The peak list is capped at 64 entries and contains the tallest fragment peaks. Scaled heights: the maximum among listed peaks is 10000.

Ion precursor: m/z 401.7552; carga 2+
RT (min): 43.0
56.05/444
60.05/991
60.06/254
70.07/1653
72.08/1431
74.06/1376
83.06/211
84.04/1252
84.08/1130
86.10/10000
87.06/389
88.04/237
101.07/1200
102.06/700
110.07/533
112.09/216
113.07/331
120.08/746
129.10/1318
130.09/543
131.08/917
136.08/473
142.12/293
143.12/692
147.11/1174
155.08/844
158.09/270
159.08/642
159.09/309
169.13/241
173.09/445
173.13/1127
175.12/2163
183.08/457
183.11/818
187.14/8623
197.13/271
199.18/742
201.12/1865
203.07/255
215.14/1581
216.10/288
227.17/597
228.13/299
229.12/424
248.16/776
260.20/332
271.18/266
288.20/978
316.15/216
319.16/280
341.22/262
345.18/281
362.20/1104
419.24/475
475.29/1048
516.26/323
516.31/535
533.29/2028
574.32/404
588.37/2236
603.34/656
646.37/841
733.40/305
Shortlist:
* TLLLNTK	near certain, 99%
Mass error: -0.2 ppm | Share of listed intensity explained: 53% | Cleavages seen: 5 of 6 | Protein match: IQ motif containing GTPase activating protein 1 (IQGAP1, A0A671W2W0) | Taxon: Sparus aurata | Observed mass: 801.496 Da | Order taken from the database: T1-L2
Fragment annotation:
a1	74.06
Imm-K-NH3	84.08
Imm-L/I	86.10
Imm-N	87.06
y1-H2O	129.10
y1-NH3	130.09
y1	147.11
a2	187.14
b2-H2O	197.13
LL-CO internal	199.18
b2	215.14
NT internal	216.10
LL internal	227.17
LN internal	228.13
y2	248.16
LLN internal	341.22
y3-NH3	345.18
y3	362.20
y4	475.29
y5	588.37

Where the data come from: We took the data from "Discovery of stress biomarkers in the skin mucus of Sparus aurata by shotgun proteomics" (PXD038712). The sample was sourced from Sparus aurata. Conditions of this sample: material: skin mucus; treatment: hypoxia. Protein digestion was performed with trypsin. Recorded on Q Exactive.